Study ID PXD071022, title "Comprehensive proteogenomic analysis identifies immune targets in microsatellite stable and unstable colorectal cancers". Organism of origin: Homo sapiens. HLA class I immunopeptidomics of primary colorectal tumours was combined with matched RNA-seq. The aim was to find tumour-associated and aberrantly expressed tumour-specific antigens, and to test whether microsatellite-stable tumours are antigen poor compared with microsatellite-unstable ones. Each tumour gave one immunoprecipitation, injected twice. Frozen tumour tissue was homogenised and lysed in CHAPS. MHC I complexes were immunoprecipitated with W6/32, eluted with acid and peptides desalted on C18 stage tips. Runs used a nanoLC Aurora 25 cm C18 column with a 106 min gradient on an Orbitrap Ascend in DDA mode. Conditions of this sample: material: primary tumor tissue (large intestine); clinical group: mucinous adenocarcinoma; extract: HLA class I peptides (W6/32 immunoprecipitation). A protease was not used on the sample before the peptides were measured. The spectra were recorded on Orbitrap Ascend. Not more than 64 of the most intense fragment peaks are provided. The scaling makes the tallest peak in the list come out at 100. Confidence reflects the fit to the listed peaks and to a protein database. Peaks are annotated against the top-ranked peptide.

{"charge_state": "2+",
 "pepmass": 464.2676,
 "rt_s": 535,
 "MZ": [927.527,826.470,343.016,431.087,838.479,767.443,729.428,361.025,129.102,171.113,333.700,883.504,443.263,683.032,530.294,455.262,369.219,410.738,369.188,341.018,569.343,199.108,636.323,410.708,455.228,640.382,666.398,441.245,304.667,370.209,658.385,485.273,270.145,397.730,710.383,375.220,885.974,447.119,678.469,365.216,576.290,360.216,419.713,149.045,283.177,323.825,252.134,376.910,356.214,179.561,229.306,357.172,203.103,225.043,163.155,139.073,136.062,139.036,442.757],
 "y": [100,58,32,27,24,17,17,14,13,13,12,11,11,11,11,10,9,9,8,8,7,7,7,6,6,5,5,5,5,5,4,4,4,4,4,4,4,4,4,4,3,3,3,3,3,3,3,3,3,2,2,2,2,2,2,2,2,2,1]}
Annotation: 443.263: y5, 530.294: y6, 658.385: y7, 729.428: y8, 365.216: y8²⁺, 199.108: b2, 270.145: b3, 485.273: b5, 767.443: b8, 838.479: b9, 640.382: y7-H2O, 356.214: y8-H2O²⁺, 252.134: b3-H2O, 375.220: b8-H2O²⁺, 410.738: b9-H2O²⁺, 171.113: a2, 455.262: parent-H2O²⁺, 927.527: parent, 283.177: int PGK, 370.209: int KSPG
Proposed peptide: TPAKSPGKAA, probability 99%
Modifications: none
Calculated monoisotopic mass: 926.5185 Da
Mass error: +2.3 ppm
Intensity explained: 46%
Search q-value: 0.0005
Protein match: Heterochromatin protein 1-binding protein 3 (HP1BP3, Q5SSJ5)
Species: Homo sapiens
Neutral mass: 926.521 Da
Stretches of unproven order: T1-P2, P6-K8